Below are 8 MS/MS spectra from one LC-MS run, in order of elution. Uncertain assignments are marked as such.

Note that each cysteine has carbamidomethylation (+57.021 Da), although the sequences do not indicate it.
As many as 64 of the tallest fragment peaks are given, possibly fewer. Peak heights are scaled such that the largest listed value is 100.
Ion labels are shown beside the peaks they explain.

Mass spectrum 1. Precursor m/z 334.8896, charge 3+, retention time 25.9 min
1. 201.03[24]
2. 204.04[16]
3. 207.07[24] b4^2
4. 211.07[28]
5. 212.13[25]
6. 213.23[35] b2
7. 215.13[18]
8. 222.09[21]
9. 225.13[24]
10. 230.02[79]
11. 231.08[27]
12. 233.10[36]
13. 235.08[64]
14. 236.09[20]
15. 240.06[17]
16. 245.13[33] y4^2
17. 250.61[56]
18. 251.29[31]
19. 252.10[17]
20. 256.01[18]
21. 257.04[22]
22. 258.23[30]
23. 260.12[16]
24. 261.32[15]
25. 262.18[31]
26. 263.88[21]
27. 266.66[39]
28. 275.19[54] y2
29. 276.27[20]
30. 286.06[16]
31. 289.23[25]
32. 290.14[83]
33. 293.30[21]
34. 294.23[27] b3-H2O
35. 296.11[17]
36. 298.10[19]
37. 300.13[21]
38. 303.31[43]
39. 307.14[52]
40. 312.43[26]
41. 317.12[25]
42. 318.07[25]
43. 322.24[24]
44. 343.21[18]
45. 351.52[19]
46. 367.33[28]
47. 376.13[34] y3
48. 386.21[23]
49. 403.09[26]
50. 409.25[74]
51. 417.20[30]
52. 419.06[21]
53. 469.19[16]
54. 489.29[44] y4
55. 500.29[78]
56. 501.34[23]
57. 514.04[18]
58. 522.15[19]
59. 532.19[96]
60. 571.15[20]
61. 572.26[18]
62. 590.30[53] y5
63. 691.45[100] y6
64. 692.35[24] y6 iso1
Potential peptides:
* VLVTTLTKK	70%

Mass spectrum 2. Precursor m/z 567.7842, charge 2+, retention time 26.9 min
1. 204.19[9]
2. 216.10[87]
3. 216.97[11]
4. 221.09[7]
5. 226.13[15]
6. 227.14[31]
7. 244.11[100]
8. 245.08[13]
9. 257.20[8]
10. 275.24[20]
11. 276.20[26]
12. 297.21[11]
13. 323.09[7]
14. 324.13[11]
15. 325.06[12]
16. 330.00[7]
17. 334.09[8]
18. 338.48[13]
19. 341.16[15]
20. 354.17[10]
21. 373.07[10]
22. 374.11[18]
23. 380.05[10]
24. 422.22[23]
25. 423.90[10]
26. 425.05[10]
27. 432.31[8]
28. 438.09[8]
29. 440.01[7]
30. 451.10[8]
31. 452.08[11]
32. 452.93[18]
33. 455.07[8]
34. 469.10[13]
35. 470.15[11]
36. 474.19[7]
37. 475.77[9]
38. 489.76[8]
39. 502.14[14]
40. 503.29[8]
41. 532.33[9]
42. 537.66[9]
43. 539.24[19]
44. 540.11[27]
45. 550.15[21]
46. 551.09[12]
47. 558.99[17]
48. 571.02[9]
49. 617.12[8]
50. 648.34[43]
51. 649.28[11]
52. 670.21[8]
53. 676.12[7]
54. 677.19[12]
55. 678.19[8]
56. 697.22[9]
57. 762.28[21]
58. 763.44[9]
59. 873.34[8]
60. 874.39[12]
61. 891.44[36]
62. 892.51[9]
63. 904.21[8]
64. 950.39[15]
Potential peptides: unknown

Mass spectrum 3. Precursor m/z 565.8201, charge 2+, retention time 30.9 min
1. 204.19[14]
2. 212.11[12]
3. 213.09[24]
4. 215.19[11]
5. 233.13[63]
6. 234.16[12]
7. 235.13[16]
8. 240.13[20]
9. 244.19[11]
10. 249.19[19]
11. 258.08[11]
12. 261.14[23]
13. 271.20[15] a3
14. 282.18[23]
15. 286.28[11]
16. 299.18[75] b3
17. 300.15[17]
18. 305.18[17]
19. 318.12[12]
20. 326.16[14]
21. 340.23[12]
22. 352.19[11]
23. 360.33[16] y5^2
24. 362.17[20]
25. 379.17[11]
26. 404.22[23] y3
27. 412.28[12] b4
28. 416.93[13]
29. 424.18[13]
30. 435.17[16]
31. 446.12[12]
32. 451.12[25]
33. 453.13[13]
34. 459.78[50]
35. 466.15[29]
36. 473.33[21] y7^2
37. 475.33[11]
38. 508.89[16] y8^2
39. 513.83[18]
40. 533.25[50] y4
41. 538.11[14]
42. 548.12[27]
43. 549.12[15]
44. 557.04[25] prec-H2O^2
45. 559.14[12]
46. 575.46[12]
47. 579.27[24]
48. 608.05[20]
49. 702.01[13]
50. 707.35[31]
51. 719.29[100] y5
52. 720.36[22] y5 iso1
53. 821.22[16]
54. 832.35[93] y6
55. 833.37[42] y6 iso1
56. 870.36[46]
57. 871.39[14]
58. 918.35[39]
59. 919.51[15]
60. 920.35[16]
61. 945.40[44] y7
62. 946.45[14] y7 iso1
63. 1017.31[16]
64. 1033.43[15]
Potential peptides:
* NALLWETKR	95%

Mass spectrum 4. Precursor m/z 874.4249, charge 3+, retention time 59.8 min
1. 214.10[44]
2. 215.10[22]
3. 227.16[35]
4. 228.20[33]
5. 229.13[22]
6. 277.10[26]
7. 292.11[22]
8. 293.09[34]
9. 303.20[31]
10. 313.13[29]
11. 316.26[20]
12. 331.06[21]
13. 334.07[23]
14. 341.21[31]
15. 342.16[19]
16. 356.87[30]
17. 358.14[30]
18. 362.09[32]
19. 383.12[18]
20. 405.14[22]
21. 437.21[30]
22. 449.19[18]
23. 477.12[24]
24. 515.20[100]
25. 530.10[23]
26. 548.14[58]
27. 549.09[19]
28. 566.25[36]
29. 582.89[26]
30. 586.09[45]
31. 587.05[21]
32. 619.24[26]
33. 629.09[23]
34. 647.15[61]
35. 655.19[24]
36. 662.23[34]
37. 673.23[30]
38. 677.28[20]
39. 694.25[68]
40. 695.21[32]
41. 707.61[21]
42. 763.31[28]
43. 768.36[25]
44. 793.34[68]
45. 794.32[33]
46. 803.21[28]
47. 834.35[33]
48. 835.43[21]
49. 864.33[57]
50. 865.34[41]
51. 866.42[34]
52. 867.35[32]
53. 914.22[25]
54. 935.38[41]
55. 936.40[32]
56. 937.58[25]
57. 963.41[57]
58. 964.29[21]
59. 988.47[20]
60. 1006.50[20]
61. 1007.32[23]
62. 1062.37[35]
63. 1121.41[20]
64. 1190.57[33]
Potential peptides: unidentified

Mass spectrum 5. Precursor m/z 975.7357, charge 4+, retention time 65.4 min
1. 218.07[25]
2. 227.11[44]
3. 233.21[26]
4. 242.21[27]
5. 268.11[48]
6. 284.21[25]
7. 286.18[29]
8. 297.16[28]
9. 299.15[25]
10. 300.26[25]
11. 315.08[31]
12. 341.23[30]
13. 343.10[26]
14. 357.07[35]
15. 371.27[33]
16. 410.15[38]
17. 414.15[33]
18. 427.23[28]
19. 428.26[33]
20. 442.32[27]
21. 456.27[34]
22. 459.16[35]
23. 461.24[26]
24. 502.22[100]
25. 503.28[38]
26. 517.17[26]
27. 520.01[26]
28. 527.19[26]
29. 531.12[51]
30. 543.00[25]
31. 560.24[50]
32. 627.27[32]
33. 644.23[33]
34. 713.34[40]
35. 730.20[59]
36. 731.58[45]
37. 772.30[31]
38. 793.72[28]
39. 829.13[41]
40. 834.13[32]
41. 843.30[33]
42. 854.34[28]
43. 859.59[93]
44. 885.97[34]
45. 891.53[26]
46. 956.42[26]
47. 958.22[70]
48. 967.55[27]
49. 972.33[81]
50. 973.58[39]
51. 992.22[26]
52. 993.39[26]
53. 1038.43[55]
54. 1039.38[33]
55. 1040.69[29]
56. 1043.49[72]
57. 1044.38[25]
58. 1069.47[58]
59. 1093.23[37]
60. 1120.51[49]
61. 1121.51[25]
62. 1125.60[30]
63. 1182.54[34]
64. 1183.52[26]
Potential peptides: not identified

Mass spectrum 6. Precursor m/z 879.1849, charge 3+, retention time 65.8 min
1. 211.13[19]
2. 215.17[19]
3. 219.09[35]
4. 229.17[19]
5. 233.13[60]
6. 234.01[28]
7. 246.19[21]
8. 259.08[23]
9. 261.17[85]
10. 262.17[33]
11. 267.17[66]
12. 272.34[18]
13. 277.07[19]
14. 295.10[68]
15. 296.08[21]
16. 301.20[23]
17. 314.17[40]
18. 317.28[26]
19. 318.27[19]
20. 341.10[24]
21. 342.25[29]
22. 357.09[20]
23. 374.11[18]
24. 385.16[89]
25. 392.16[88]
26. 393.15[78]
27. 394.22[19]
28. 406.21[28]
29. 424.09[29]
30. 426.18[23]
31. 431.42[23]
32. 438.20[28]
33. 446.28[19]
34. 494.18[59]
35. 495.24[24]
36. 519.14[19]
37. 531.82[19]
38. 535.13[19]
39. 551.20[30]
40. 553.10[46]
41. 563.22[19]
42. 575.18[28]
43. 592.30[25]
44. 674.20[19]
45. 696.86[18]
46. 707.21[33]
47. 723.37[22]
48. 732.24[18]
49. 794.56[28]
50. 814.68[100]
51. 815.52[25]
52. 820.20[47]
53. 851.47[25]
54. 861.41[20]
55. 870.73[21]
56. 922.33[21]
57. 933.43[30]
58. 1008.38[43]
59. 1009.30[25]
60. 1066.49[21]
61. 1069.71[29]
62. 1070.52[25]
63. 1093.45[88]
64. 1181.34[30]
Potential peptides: no confident match

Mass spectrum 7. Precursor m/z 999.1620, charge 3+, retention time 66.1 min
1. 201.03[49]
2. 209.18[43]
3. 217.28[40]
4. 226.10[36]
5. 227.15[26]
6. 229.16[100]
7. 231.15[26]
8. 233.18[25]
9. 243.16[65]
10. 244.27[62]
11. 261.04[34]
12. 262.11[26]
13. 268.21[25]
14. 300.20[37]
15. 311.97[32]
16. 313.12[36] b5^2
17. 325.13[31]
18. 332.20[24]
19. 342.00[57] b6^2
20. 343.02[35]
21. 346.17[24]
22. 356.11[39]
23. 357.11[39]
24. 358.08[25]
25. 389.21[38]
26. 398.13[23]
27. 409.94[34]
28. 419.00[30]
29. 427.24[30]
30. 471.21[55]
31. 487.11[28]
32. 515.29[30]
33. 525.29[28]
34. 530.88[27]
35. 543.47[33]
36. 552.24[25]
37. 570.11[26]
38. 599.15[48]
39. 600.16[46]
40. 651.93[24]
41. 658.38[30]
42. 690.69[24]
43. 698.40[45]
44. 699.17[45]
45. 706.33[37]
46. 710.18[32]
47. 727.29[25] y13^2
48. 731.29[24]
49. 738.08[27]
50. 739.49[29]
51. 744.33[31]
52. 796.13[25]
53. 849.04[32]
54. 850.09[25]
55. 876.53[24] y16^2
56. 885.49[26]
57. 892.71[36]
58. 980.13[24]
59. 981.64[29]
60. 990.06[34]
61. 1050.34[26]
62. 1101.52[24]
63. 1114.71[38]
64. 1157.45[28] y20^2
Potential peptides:
* IIRLEGNFWDIGEGPSGPNTEIFYDR	35%

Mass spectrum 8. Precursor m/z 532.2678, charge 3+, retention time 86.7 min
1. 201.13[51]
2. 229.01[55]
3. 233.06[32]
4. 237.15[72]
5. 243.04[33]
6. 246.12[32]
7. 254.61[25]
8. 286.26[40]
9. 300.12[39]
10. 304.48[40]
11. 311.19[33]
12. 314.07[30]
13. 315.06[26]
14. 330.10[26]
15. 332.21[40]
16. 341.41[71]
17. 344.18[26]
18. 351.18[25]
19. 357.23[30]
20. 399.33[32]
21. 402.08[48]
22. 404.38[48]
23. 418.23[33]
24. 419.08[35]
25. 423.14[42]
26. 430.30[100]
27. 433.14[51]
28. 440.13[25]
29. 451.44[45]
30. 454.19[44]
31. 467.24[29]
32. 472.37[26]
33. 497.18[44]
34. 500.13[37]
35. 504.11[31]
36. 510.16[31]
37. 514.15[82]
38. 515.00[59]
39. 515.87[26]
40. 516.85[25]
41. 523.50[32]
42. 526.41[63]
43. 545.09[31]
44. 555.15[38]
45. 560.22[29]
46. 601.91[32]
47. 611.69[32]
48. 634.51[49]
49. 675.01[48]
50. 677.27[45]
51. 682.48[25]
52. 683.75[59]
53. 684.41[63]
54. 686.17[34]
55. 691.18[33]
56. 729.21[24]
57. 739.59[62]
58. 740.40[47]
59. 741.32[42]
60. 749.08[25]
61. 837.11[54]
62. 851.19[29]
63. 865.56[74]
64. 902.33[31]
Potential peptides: unidentified

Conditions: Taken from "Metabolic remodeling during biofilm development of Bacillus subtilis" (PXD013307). The biological source of the sample is Bacillus subtilis subsp. subtilis NCIB 3610 = ATCC 6051 = DSM 10. Cleaved with trypsin. The peptide ions were fragmented by HCD. The fragment scans are low resolution (about ±0.5 m/z).